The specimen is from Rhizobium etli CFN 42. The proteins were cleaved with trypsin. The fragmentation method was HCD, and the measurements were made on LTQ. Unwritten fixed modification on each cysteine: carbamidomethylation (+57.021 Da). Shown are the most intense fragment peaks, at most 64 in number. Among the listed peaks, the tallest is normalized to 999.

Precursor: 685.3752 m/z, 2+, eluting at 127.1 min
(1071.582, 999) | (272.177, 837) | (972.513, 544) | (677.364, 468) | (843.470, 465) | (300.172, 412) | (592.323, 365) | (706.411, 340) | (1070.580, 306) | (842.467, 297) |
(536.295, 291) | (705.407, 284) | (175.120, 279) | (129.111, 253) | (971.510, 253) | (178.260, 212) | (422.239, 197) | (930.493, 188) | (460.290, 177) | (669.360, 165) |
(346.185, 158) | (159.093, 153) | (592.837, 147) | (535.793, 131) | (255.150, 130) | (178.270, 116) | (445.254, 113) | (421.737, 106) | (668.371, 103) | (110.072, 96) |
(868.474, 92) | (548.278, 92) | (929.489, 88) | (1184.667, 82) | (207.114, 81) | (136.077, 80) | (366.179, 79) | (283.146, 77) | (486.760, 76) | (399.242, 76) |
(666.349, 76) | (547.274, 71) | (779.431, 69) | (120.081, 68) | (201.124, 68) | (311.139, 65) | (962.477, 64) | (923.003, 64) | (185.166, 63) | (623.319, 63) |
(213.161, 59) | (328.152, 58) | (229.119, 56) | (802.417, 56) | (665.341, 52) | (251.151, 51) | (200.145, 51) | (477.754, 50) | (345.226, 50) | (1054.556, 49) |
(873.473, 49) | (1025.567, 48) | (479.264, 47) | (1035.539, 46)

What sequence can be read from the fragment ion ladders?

The uncharged mass of the precursor at m/z 685.3752 (2+) is 1368.736 Da.

Reading the y ions from the C-terminus, with water plus a proton (19.018) as the start:
y1 175.120: +156.102 = R
y3 346.185: +171.065 = possibly G + N
y4 445.254: +99.069 = V
y5 592.323: +147.069 = F
y6 705.407: +113.084 = L/I
y7 842.467: +137.060 = H
y8 971.510: +129.043 = E
y9 1070.580: +99.070 = V
Last y ion to MH+: 299.16 = possibly L/I + W

Reading the b ions from the N-terminus, with a proton (1.007) as the start:
b2 300.172: +299.165 = possibly L/I + W
b3 399.242: +99.070 = V
b5 665.341: +266.099 = possibly E + H

Together the steps give [299.165 Da]VEHLFV[171.065 Da]R, with each open stretch written as its mass. Leu and Ile weigh the same, so both are written L.

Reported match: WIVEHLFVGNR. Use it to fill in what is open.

The gap of 299.165 is WI, calculated 299.163.
The gap of 171.065 is GN, calculated 171.064.
Calculated mass 1368.730 Da; observed 1368.736 Da.

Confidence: 99%
Labelled peaks: imm H 110.07 | imm F 120.08 | imm W 159.09 | y1 175.12 | a2 272.18 | b2 300.17 | y3 346.19 | int VEH 366.18 | b3 399.24 | y7^2 421.74 | y4 445.25 | int IVEH 479.26 | y9^2 535.79 | y5 592.32 | b5 665.34 | y6 705.41 | y7 842.47 | y8 971.51 | y9 1070.58